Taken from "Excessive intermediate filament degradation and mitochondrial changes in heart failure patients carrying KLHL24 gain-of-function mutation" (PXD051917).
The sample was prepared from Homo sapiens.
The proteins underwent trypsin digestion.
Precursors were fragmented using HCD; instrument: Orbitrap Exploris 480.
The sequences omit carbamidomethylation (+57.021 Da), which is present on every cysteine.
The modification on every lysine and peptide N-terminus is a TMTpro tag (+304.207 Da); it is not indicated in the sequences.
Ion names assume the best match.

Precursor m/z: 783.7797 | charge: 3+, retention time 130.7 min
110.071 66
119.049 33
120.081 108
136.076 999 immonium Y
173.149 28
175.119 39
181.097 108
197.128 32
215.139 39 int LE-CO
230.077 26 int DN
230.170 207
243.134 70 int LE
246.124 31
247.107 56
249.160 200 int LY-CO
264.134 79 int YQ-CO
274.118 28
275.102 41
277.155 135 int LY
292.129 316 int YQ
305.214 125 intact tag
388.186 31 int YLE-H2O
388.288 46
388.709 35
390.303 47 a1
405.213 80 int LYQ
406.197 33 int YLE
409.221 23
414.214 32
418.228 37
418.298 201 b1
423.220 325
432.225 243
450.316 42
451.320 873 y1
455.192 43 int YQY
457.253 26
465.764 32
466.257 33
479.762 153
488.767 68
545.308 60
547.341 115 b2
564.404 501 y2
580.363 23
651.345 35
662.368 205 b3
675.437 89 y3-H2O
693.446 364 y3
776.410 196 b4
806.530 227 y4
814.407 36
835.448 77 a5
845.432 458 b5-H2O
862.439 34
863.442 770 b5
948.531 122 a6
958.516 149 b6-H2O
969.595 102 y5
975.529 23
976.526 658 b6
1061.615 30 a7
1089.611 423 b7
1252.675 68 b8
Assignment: IEDNSLLYQYLEIK [confident]
PTMs: only the fixed ones | Elemental formula: C96[13C]14H175N19[15N]4O32 | Theoretical neutral mass: 2348.3125 Da | Backbone bonds with an ion: 13 of 13 | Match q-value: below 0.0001 | Protein: Glomulin (GLMN, Q92990) | Protein's organism: Homo sapiens | Measured neutral mass: 2348.317 Da